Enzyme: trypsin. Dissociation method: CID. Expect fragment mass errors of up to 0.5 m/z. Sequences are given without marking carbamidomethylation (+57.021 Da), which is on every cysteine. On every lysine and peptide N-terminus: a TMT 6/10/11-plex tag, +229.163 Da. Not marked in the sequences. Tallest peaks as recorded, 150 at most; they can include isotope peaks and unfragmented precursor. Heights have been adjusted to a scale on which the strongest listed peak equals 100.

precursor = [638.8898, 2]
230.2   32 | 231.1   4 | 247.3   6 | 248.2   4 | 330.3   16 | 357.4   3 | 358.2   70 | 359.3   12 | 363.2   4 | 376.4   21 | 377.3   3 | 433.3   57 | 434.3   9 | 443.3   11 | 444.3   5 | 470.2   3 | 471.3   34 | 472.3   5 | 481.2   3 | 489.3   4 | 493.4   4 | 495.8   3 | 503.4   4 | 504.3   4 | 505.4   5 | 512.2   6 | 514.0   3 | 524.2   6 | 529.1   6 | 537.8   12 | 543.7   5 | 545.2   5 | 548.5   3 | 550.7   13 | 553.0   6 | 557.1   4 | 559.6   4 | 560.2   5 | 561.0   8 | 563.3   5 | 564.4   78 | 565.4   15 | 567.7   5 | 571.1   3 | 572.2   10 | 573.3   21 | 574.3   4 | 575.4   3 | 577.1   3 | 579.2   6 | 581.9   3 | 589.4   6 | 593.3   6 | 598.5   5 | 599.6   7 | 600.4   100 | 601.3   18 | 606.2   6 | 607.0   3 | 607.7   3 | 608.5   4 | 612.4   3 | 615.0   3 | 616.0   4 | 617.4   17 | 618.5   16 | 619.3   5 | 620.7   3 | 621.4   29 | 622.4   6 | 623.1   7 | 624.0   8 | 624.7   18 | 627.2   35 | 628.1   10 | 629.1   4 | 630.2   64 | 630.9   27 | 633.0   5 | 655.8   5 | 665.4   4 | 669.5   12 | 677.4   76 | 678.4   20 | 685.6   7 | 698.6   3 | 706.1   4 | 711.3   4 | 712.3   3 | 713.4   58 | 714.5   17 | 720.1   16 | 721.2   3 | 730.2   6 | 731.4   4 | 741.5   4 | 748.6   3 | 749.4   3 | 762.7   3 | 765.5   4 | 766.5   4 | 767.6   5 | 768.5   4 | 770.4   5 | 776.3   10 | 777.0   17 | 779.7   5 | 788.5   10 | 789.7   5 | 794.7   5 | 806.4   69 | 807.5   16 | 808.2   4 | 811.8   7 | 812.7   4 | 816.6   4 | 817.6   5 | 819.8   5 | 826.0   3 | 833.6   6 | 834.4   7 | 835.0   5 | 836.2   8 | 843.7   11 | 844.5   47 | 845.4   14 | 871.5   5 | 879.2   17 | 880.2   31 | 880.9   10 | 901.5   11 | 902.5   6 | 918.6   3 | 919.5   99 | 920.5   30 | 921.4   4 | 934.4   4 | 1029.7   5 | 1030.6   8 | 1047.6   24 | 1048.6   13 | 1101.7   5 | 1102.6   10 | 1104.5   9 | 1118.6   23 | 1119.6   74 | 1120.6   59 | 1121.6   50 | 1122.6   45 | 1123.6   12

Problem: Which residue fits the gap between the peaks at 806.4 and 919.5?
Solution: The peaks are 113.1 apart, matching leucine or isoleucine (L/I) with residue mass 113.1.

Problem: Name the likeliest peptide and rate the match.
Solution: QLEIMGK - secure, 99%

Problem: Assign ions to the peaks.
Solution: 376.4 is y1 +K, 433.3 is y2 +G, 564.4 is y3 +M, 677.4 is y4 +I, 806.4 is y5 +E, 919.5 is y6 +L, 358.2 is b1 +Q, 471.3 is b2 +L, 600.4 is b3 +E, 713.4 is b4 +I, 844.5 is b5 +M, 901.5 is b6 +G, 788.5 is y5-H2O, 330.3 is a1, 443.3 is a2, 630.2 is parent-H2O^2+, 377.3 is y1 isotope, 434.3 is y2 isotope, 472.3 is b2 isotope, 565.4 is y3 isotope, 601.3 is b3 isotope, 678.4 is y4 isotope, 714.5 is b4 isotope, 789.7 is y5-H2O isotope, 807.5 is y5 isotope, 845.4 is b5 isotope, 920.5 is y6 isotope

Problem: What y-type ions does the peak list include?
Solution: y1, y2, y3, y4, y5 and y6.

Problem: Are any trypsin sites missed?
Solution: No site was missed.

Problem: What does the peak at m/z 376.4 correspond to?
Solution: Identity of m/z 376.4: y1 - the last residue (K), charge 1+.

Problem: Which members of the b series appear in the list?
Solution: b1, b2, b3, b4, b5 and b6.